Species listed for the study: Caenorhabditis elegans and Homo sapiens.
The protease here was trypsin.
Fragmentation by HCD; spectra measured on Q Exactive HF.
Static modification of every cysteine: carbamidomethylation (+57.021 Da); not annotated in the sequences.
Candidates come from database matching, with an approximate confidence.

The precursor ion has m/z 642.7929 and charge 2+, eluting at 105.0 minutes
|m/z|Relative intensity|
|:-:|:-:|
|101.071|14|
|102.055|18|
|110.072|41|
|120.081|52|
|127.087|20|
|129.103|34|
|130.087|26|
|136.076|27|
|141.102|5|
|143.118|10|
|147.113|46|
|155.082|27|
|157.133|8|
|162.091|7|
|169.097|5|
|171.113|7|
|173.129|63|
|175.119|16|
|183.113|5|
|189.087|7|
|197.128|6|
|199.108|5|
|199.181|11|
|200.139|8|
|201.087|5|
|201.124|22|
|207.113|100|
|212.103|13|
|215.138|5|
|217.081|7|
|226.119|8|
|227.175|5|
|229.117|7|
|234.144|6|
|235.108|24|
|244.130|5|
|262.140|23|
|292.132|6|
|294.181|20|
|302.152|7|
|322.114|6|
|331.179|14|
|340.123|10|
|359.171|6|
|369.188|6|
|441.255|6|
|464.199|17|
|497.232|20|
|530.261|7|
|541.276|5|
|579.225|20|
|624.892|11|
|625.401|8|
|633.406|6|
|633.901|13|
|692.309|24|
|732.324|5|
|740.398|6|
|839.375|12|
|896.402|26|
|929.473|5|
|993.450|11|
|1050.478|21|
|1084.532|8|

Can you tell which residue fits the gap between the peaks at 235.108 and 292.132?
That is a gap of 57.024, so it matches glycine (G) (residue mass 57.021).

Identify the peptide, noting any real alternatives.
SFGPGFLDSDDK
ID confidence: confident

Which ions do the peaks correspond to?
immonium F = 120.081 | int GP-CO = 127.087 | y1-H2O = 129.103 | y1-NH3 = 130.087 | y1 = 147.113 | int GP = 155.082 | int LD-CO = 201.124 | a2 = 207.113 | int GPG = 212.103 | int LD = 229.117 | b2 = 235.108 | y2-H2O = 244.130 | y2 = 262.140 | b3 = 292.132 | int FGP = 302.152 | int FGPG = 359.171 | y4 = 464.199 | y9 2+ = 497.232 | int PGFLD = 530.261 | y5 = 579.225 | y6 = 692.309 | y7 = 839.375 | y8 = 896.402 | y9 = 993.450 | y10 = 1050.478

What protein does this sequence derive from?
Transthyretin-like protein 2 (ttr-2, P34500, Caenorhabditis elegans), residues 53 to 64.

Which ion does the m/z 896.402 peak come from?
m/z 896.402 is y8: the last 8 residues (GFLDSDDK), charge 1+.

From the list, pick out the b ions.
b2 and b3.